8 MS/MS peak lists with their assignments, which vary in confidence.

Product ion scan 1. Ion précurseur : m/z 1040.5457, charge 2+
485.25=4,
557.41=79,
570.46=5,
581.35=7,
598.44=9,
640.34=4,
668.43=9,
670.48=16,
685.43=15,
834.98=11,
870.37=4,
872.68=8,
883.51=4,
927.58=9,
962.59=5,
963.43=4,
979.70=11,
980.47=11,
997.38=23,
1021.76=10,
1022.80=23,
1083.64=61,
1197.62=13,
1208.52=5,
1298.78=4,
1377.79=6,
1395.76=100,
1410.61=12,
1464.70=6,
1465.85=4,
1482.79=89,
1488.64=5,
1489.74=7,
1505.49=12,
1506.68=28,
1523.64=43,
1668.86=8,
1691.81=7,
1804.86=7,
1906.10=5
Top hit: LLNAWSPTNPNSDIPALTR (confident, 99%)
Calculated mass: 2079.0749 Da | Bonds covered: 14 of 18
Ion assignments: 557.41 = y5, 570.46 = a5, 581.35 = b5-NH3, 598.44 = b5, 668.43 = b6-NH3, 670.48 = y6, 685.43 = b6, 834.98 = y15++, 870.37 = y16++, 872.68 = y8, 883.51 = b8, 927.58 = y17++, 980.47 = b9-NH3, 997.38 = b9, 1083.64 = y10, 1197.62 = y11, 1208.52 = b11, 1298.78 = y12, 1377.79 = y13-H2O, 1395.76 = y13, 1410.61 = b13, 1464.70 = y14-H2O, 1482.79 = y14, 1506.68 = b14-NH3, 1523.64 = b14, 1668.86 = y15, 1691.81 = b16, 1804.86 = b17, 1906.10 = b18

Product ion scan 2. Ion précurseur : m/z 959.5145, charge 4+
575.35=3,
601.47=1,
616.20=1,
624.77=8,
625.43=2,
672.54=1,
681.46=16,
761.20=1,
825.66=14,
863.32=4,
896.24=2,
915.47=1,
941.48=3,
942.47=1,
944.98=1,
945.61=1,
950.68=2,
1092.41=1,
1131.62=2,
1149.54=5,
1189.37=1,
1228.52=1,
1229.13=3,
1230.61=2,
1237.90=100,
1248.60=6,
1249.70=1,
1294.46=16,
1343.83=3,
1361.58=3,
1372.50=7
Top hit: QVIFLSADAFGVLPPVSILNAEQTKYYFLSGFTAK (possible, 60%)
Ion assignments: 575.35 = b11++, 624.77 = b12++, 681.46 = b13++, 825.66 = y22+++, 863.32 = y23+++, 1149.54 = b11, 1237.90 = y22++, 1248.60 = b12, 1249.70 = b12 iso1, 1294.46 = y23++, 1361.58 = b13, 1372.50 = y25++

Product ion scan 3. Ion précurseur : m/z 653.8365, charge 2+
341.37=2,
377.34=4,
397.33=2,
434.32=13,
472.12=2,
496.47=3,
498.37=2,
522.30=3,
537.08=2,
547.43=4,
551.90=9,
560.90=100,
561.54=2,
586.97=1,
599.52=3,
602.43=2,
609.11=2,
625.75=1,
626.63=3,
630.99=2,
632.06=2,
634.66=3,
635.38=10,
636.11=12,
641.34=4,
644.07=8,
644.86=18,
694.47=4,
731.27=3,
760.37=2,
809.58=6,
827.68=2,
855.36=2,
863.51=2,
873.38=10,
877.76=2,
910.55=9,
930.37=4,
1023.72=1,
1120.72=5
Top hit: GEPLTDFIGTTR (confident, 99%)
Calculated mass: 1305.6565 Da | Bonds covered: 7 of 11 | Protein match: Malate dehydrogenase (mdh_2, A0A0P0F9V9) | Taxon: Bacteroides thetaiotaomicron
Ion assignments: 377.34 = y3, 397.33 = b4, 434.32 = y4, 498.37 = b5, 547.43 = y5, 551.90 = y10-H2O++, 560.90 = y10++, 644.86 = precursor-H2O++, 694.47 = y6, 760.37 = b7, 809.58 = y7, 873.38 = b8, 910.55 = y8, 1120.72 = y10

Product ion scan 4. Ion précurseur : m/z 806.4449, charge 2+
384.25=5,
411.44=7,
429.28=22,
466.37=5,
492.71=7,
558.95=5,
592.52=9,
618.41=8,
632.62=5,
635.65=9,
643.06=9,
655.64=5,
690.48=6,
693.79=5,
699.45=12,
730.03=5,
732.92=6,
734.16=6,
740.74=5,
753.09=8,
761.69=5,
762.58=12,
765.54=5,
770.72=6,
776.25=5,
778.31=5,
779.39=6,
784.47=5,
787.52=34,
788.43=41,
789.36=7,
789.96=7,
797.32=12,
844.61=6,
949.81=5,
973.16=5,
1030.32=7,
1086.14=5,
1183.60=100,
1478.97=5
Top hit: VDLTPEIDVDAILAK (probable, 90%)
Calculated mass: 1610.8767 Da | Bonds covered: 4 of 14
Ion assignments: 411.44 = b4-H2O, 429.28 = b4, 592.52 = y11++, 643.06 = y12++, 699.45 = y13++, 797.32 = precursor-H2O++, 844.61 = y8, 1183.60 = y11

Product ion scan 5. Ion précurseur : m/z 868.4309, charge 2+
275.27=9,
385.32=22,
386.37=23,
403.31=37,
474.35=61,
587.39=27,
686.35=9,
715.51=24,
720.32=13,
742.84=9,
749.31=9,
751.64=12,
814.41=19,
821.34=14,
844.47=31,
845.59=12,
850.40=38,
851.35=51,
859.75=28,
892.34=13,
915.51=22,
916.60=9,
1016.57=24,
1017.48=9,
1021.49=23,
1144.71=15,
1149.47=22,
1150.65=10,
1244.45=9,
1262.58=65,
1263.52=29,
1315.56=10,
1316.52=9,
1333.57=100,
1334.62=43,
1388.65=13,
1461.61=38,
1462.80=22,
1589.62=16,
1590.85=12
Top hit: AYIDEQTAEQIAQQK (confident, 99%)
Calculated mass: 1734.8424 Da | Bonds covered: 12 of 14
Ion assignments: 275.27 = y2, 385.32 = y3-H2O, 386.37 = y3-NH3, 403.31 = y3, 474.35 = y4, 587.39 = y5, 715.51 = y6, 720.32 = b6, 751.64 = y13++, 821.34 = b7, 844.47 = y7, 845.59 = y7 iso1, 859.75 = precursor-H2O++, 892.34 = b8, 915.51 = y8, 916.60 = y8 iso1, 1016.57 = y9, 1017.48 = y9 iso1, 1021.49 = b9, 1144.71 = y10, 1149.47 = b10, 1150.65 = b10 iso1, 1244.45 = b11-H2O, 1262.58 = b11, 1263.52 = b11 iso1, 1315.56 = b12-H2O, 1316.52 = b12-H2O iso1, 1333.57 = b12, 1334.62 = b12 iso1, 1388.65 = y12, 1461.61 = b13, 1462.80 = b13 iso1, 1589.62 = b14

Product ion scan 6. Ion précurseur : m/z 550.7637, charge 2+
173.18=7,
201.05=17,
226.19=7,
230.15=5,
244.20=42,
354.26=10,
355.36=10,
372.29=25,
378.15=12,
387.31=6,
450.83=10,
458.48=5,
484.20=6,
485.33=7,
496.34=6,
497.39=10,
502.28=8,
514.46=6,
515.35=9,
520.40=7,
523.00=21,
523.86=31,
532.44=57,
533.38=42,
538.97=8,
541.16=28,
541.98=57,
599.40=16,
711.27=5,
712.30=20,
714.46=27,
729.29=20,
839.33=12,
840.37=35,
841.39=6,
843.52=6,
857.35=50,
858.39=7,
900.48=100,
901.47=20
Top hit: AEGEDNIQPK (confident, 99%)
Calculated mass: 1099.5146 Da | Bonds covered: 8 of 9
Ion assignments: 173.18 = a2, 201.05 = b2, 226.19 = y2-H2O, 230.15 = a3, 244.20 = y2, 354.26 = y3-H2O, 372.29 = y3, 387.31 = b4, 450.83 = y8++, 484.20 = b5-H2O, 485.33 = y4, 502.28 = b5, 515.35 = y9++, 541.98 = precursor-H2O++, 599.40 = y5, 711.27 = b7-H2O, 712.30 = b7-NH3, 714.46 = y6, 729.29 = b7, 839.33 = b8-H2O, 840.37 = b8-NH3, 841.39 = b8-NH3 iso1, 843.52 = y7, 857.35 = b8, 858.39 = b8 iso1, 900.48 = y8, 901.47 = y8 iso1

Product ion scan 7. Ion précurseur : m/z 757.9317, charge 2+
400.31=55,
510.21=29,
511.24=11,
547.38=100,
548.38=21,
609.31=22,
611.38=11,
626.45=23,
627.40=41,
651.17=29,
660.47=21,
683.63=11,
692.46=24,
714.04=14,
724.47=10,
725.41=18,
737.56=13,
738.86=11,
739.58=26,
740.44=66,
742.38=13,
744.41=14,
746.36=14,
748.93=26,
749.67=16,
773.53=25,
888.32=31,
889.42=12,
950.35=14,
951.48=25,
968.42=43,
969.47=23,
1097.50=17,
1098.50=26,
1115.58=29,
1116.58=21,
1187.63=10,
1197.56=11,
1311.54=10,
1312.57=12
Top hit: TLGQDNILIFPVGK (confident, 99%)
Calculated mass: 1513.8504 Da | Bonds covered: 4 of 13 | Protein match: ATP synthase gamma chain (atpG, Q8A9U6) | Taxon: Bacteroides thetaiotaomicron
Ion assignments: 400.31 = y4 or b4, 547.38 = y5, 548.38 = y5 iso1, 611.38 = b6-H2O, 651.17 = y12++, 660.47 = y6, 724.47 = b7-H2O, 725.41 = b7-NH3, 742.38 = b7, 748.93 = precursor-H2O++, 773.53 = y7, 951.48 = b9-NH3, 968.42 = b9, 969.47 = b9 iso1, 1115.58 = b10 or y10

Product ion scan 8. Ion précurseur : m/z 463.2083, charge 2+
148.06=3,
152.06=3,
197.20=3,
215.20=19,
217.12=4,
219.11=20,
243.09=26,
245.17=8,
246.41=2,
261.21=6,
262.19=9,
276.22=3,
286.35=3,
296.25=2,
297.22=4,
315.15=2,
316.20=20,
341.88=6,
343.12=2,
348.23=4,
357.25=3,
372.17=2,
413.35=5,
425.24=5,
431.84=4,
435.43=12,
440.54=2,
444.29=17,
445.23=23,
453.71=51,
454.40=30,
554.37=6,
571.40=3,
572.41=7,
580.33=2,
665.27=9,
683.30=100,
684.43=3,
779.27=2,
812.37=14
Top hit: LEEEYDK (probable, 90%)
Calculated mass: 924.4076 Da | Bonds covered: 6 of 6
Ion assignments: 215.20 = a2, 243.09 = b2, 245.17 = y2-NH3, 262.19 = y2, 372.17 = b3, 425.24 = y3, 453.71 = precursor-H2O++, 554.37 = y4, 665.27 = y5-H2O, 683.30 = y5, 684.43 = y5 iso1, 779.27 = b6, 812.37 = y6

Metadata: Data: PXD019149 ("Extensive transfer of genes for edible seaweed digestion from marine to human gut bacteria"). In terms of species, the sample is from Bacteroides thetaiotaomicron. Cells harvested in mid-exponential phase; soluble proteome by sonication, then SDS-PAGE with 10 gel slices and trypsin digestion; nano-UPLC C18 reversed-phase on LTQ-Orbitrap. Protease for the digest: trypsin. The mass spectrometer was LTQ Orbitrap Classic. Expect fragment mass errors of up to 0.5 m/z.